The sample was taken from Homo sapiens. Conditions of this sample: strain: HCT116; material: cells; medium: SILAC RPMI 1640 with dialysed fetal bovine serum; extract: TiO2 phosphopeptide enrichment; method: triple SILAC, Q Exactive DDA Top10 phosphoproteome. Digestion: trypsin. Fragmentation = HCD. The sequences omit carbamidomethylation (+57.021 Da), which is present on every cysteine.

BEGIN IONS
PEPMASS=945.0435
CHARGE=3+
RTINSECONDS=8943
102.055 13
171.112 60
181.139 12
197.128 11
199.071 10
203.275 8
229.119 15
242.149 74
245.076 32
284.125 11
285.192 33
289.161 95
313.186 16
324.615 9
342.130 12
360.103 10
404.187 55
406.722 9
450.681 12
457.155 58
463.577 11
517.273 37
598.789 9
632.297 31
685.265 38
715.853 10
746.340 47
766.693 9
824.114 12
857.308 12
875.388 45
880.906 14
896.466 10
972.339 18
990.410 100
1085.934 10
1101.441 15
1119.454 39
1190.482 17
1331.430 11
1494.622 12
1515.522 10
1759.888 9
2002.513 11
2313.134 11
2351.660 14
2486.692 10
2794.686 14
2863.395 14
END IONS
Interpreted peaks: 102.055: Imm-E | 171.112: b2 | 229.119: int(DL) | 242.149: b3 | 245.076: int(DE) | 284.125: int(APD) | 285.192: a4 | 289.161: y2 | 313.186: b4 | 342.130: int(PDE) | 360.103: int(DED) | 404.187: y3 | 457.155: int(PDED) | 517.273: y4 | 632.297: y5 | 685.265: int(PDEDLD) | 746.340: y6 | 875.388: y7 | 990.410: y8 | 1101.441: y9-H2O | 1119.454: y9 | 1190.482: y10
Best candidate: VAAAPDEDLDGDDEDDAEDENN(deam)IDNR
Confidence: 0.90
Modified residues: deamidation on N22
Precursor error: +4.3 ppm
Matched intensity: 74%
From protein: EKC/KEOPS complex subunit GON7 (GON7, Q9BXV9)
Protein's organism: Homo sapiens
Measured neutral mass: 2832.109 Da
Order taken from the database: V1-A2, P5-D16, N25-R26